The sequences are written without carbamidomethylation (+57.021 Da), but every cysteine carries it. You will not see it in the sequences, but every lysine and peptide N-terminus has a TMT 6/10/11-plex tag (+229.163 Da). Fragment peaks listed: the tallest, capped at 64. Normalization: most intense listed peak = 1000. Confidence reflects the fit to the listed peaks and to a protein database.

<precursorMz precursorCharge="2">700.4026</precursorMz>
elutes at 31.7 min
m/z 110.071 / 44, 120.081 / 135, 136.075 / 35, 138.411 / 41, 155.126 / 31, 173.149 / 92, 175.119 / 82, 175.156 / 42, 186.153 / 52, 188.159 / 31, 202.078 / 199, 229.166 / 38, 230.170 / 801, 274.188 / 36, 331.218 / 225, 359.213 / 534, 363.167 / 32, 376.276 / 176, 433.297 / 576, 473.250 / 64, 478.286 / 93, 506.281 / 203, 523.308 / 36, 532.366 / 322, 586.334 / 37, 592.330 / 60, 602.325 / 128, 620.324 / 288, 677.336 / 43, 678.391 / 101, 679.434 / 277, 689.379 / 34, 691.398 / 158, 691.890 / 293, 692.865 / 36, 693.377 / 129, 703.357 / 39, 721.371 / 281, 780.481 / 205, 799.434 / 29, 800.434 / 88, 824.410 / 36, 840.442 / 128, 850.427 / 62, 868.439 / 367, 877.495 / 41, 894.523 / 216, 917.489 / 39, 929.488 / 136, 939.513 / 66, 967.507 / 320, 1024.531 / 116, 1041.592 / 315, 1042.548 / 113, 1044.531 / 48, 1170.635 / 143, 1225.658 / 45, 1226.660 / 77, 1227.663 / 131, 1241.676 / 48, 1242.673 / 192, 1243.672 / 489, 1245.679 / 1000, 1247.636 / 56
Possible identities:
#1 EFNTFVGK	0.99
Modified residues: only the fixed ones | Formula: C60[13C]8H104N12[15N]2O17 | Calculated mass: 1398.7913 Da | Precursor mass error: -0.5 ppm | Matched intensity: 63% | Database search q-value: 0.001 | Cleavage: one end was not made by the enzyme | Stretches of unproven order: none
Interpreted peaks: {"Imm-F": 120.081, "whole tag": 230.170, "a1": 331.218, "b1": 359.213, "int(FNT)": 363.167, "y1": 376.276, "y2": 433.297, "a2": 478.286, "b2": 506.281, "y3": 532.366, "a3": 592.330, "b3": 620.324, "y4": 679.434, "parent-H2O++": 691.398, "parent-NH3++": 691.890, "a4": 693.377, "b4-H2O": 703.357, "b4": 721.371, "y5": 780.481, "a5": 840.442, "b5-H2O": 850.427, "b5": 868.439, "y6-NH3": 877.495, "y6": 894.523, "a6": 939.513, "b6": 967.507, "b7": 1024.531, "y7": 1041.592}

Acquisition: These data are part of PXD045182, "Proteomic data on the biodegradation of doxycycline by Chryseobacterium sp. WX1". Source organism: Chryseobacterium sp. P567. Protein digestion was performed with trypsin. Instrument = Orbitrap Exploris 480; fragmentation = HCD.